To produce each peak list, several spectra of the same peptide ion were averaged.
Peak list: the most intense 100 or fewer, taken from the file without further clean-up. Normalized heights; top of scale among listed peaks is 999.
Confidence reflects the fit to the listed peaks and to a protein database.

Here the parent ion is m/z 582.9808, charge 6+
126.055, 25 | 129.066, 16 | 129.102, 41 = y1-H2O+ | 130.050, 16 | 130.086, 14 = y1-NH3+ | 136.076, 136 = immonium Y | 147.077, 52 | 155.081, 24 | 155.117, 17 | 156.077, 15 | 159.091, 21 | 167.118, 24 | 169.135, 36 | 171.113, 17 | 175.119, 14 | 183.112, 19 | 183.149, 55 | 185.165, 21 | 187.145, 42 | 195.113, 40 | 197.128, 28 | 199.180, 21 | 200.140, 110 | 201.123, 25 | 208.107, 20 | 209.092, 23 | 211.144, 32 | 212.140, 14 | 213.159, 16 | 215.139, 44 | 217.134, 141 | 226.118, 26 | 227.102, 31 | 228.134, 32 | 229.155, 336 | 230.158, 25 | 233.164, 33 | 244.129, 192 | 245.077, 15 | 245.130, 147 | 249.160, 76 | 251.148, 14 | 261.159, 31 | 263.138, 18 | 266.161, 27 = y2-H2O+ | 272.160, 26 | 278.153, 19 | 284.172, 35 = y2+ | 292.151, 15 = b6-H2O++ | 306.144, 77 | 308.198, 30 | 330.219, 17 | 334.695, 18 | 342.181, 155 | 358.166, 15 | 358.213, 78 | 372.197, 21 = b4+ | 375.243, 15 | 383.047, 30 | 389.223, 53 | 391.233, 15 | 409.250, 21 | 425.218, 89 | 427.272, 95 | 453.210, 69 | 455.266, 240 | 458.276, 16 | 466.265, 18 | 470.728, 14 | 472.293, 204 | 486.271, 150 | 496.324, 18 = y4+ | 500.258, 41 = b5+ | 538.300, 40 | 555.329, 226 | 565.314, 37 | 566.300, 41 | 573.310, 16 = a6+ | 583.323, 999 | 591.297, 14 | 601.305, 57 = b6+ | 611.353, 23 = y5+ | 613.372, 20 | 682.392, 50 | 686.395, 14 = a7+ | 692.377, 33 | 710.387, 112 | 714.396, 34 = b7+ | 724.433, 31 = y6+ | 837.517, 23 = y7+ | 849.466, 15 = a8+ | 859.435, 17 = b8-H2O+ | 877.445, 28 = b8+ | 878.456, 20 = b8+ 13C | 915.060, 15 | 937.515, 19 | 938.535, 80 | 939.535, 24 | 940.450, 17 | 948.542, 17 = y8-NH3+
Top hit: RGTGQTLYILDEPTTGLHFADIQQLLDVLHK (0.90)
Modified residues: none
Backbone bonds with an ion: 10 of 30
Protein's organism: Escherichia coli
Residues whose order the peaks leave open: R1-G4, I9-Q24, V28-L29, H30-K31

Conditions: The biological material was derived from Escherichia coli. Fragmentation by HCD.